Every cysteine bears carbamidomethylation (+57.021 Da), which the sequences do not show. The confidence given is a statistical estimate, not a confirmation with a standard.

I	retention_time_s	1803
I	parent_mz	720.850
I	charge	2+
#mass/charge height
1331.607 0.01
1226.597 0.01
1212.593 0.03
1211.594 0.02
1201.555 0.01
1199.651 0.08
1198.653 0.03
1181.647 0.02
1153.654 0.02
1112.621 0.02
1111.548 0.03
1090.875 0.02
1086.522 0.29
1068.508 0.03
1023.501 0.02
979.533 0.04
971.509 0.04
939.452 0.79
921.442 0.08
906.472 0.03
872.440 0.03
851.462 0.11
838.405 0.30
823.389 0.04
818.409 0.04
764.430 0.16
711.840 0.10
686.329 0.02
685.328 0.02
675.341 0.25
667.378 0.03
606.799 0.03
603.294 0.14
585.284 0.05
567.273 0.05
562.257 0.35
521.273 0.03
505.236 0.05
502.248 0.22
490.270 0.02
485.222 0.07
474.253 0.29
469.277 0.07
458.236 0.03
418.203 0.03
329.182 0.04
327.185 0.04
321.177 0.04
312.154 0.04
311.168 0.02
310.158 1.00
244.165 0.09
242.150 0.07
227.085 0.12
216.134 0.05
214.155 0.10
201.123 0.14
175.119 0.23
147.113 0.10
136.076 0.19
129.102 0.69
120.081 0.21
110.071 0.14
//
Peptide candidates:
  K[+226.0776]FTYLGSQDR | 90%
Modifications: biotinylation on K1 | Molecular formula: C64H97N17O19S | Calculated monoisotopic mass: 1439.6867 Da | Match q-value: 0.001 | Measured neutral mass: 1439.685 Da | Order not shown by the fragments: Q8-D9
Annotation:
120.081 Imm-F
136.076 Imm-Y
175.119 y1
327.185 a1
418.203 y3
474.253 a2
485.222 b2-17
502.248 b2
505.236 y4
562.257 y5
567.273 b8-18^2+
585.284 b3-18
603.294 b3
675.341 y6
711.840 precursor-18^2+
838.405 y7
921.442 y8-18
939.452 y8
1023.501 b7
1068.508 y9-18
1086.522 y9

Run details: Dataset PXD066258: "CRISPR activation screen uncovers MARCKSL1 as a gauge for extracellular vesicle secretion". Biological source: Homo sapiens. Peptides were produced with trypsin as the protease. Precursor fragmentation: HCD.